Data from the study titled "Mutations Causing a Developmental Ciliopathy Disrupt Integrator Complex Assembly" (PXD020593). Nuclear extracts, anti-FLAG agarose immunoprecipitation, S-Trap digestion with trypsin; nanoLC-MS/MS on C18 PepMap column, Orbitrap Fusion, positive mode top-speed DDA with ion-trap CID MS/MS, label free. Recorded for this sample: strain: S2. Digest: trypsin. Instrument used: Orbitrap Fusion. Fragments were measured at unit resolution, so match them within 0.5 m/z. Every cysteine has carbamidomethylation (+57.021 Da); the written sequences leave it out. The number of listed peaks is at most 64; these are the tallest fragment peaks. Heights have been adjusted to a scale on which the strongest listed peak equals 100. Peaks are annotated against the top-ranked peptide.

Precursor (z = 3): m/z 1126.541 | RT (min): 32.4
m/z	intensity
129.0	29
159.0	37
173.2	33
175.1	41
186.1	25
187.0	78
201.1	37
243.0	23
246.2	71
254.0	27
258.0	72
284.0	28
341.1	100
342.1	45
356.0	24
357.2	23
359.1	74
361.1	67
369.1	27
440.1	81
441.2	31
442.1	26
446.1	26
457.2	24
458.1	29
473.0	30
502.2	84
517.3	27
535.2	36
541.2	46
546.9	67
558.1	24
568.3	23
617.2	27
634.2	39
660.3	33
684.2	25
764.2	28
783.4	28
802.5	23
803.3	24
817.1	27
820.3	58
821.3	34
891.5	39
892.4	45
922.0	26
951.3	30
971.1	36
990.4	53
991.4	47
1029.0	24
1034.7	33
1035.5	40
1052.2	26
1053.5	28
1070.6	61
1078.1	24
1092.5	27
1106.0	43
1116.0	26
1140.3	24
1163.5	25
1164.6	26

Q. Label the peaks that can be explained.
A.
imm. W: 159.0
y1: 175.1
y2: 246.2
y3: 361.1
b10(2+): 446.1
b6-H2O: 517.3
b6: 535.2
y4: 546.9
b7: 634.2
y5: 660.3
y11(2+): 684.2
b17(2+): 783.4
y6-NH3 or b9-NH3: 803.3
y6: 820.3
y6 isotope: 821.3
b10: 891.5
y7: 951.3
b11: 990.4
y8: 1052.2
b23-H2O(2+): 1053.5
b25(2+): 1163.5
b13: 1164.6

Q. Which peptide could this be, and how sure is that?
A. GHALGVVSVAVSSDGQTIASSSLDSTMCLWDAR
Estimated probability: 99%